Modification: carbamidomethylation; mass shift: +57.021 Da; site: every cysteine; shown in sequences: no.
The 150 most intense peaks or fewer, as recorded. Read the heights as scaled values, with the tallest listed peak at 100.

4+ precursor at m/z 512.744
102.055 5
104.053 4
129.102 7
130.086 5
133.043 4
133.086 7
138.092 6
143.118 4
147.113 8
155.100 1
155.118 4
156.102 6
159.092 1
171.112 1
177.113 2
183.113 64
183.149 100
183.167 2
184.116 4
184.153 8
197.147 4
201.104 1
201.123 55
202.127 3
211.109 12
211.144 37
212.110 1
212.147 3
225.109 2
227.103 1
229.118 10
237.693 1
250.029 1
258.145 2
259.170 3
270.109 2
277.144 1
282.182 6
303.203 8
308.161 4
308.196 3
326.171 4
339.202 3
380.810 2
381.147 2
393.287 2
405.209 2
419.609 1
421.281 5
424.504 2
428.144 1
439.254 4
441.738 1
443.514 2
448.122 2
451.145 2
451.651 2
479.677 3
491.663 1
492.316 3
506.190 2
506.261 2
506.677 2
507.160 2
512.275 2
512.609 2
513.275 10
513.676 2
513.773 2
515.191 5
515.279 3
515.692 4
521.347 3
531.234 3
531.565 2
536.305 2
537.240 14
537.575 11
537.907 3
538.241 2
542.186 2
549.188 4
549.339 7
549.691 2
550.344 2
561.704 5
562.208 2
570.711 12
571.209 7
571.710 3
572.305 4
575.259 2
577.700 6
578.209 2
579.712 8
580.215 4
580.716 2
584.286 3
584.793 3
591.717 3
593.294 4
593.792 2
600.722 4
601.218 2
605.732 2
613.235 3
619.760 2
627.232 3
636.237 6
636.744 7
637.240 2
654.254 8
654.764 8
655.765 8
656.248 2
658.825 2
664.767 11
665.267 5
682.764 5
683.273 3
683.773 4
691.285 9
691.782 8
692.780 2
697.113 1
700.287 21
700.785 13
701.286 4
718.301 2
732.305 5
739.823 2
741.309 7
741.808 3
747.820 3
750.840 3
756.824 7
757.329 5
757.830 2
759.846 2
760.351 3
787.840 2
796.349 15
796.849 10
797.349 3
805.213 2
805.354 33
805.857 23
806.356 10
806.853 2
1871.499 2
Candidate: unassigned
Neutral mass: 2046.947 Da

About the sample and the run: Source organism: Salmo salar. Experimental condition: material: blood serum. The digesting enzyme was trypsin. Fragment spectra were generated by HCD and measured on Q Exactive.